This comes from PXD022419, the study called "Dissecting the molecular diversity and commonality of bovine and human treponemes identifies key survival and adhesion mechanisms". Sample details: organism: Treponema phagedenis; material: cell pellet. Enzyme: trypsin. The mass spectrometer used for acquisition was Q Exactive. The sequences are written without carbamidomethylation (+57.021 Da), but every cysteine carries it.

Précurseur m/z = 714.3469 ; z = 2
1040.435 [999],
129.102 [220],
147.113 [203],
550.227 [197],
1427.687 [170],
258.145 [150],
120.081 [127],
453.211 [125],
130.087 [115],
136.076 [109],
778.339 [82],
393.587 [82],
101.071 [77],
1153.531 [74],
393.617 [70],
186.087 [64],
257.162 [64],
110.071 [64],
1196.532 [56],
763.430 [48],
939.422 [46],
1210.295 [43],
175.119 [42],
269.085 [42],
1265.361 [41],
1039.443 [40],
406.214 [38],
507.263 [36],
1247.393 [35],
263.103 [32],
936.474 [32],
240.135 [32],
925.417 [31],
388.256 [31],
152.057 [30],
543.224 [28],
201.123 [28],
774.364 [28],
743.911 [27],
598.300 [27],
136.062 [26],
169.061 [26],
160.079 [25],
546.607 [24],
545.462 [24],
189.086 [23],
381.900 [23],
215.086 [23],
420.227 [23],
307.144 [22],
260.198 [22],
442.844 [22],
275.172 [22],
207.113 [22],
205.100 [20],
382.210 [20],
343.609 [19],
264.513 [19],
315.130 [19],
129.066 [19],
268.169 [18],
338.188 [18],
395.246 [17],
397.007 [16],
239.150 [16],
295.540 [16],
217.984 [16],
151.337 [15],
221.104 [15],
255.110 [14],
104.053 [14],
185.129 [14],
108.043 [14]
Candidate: YDRN[Deamidated]EVFDLQK, probability 98%
Modified residues: deamidation on N4
Theoretical neutral mass: 1426.6729 Da
Bond coverage: 5 of 10
Annotated peaks: {"147.11": "y1", "275.17": "y2", "388.26": "y3", "550.23": "b4", "778.34": "b6", "1040.44": "b8", "129.10": "y1-H2O", "130.09": "y1-NH3", "257.16": "y2-H2O", "258.15": "y2-NH3", "1427.69": "parent", "263.10": "internal FD", "101.07": "imm(Q)", "120.08": "imm(F)", "136.08": "imm(Y)"}